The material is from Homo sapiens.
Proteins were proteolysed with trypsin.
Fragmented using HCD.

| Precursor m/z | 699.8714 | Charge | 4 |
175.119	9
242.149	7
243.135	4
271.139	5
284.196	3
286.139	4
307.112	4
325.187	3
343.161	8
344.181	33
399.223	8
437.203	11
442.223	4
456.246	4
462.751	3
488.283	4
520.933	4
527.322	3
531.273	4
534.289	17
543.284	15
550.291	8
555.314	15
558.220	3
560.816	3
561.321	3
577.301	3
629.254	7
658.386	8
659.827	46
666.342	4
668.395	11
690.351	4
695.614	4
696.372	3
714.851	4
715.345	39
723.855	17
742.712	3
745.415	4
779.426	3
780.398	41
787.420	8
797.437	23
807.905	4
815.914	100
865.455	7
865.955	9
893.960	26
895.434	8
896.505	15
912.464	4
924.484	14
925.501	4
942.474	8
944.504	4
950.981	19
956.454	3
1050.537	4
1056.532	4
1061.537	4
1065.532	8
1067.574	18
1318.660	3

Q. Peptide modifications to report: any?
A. Yes. Present: acetylation on the N-terminus.

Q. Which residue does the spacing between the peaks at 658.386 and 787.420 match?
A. The observed gap, 129.034, agrees with the residue mass of glutamate (E), 129.043.

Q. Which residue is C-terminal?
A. Arginine, i.e. R.

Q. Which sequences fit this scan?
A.
1) (+42.01)-VGDKLLEVNGVALQGAEHHEAVEALR (confidence 99%)

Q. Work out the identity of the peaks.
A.
y1+ 175.119
internal LQ 242.149
internal LE 243.135
internal VNG 271.139
internal VAL 284.196
a3+ 286.139
internal EVN 343.161
b7++ 399.223
b4+ 442.223
internal LEVN 456.246
y8++ 462.751
y4+ 488.283
y9++ 531.273
b10++ 534.289
b5+ 555.314
y16+++ 577.301
y6+ 658.386
y12++ 659.827
b6+ 668.395
p-NH3++++ 695.614
y13-H2O++ 714.851
y13-NH3++ 715.345
y13++ 723.855
b7-H2O+ 779.426
y14++ 780.398
y7+ 787.420
b7+ 797.437
y15++ 815.914
y16++ 865.455
y16++ 13C 865.955
y17++ 893.960
b8+ 896.505
y8+ 924.484
y18-NH3++ 942.474
y18++ 950.981
b10-NH3+ 1050.537
y20-NH3++ 1056.532
y9+ 1061.537
b10+ 1067.574
y12+ 1318.660

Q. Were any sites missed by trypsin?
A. Yes, 1; the enzyme did not cut after K4.

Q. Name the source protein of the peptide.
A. Protein scribble homolog (SCRIB, Q14160), residues 776 to 801.

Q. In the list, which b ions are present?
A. b4, b5, b6, b7, b8 and b10.